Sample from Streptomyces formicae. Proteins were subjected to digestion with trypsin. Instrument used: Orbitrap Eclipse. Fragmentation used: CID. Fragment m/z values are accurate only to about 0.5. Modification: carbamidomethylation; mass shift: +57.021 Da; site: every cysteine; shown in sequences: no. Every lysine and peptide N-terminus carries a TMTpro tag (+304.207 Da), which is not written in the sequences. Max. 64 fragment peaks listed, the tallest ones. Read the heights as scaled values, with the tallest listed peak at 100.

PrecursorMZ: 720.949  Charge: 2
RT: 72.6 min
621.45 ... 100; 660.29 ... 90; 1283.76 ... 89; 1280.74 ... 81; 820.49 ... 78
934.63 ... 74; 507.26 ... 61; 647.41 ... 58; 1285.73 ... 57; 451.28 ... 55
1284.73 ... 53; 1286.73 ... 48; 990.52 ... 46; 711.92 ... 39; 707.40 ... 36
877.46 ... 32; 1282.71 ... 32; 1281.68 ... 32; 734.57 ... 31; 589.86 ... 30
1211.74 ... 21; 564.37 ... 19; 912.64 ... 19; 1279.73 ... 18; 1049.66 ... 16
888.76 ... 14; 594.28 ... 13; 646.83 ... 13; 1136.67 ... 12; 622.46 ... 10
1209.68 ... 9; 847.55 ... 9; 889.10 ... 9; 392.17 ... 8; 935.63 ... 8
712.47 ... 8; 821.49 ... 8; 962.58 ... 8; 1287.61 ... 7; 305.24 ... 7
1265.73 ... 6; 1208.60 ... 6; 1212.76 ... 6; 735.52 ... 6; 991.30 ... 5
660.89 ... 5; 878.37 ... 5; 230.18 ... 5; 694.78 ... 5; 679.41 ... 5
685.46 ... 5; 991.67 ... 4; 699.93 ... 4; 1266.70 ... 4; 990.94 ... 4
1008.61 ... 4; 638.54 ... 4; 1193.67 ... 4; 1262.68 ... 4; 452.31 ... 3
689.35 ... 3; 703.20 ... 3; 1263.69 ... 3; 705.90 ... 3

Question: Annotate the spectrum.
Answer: 392.17 is b1, 451.28 is y1, 452.31 is y1 isotope, 507.26 is b2, 564.37 is y2, 594.28 is b3, 621.45 is y3, 622.46 is y3 isotope, 679.41 is a4, 689.35 is b4-H2O, 707.40 is b4, 711.92 is parent-H2O^2, 734.57 is y4, 735.52 is y4 isotope, 820.49 is b5, 821.49 is b5 isotope, 847.55 is y5, 877.46 is b6, 878.37 is b6 isotope, 934.63 is y6, 935.63 is y6 isotope, 962.58 is a7, 990.52 is b7, 1049.66 is y7

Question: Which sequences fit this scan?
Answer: SDSLIGLK (confidence 99%)

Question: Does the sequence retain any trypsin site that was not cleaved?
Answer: Zero missed sites.

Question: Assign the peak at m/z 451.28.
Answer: The identity of the m/z 451.28 peak is y1: the last residue (K), charge 1+.

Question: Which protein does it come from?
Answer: DNA-directed RNA polymerase subunit beta' (rpoC, A0ABY3WDV2), residues 1230 to 1237.

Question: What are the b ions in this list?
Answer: b1, b2, b3, b4, b5, b6 and b7.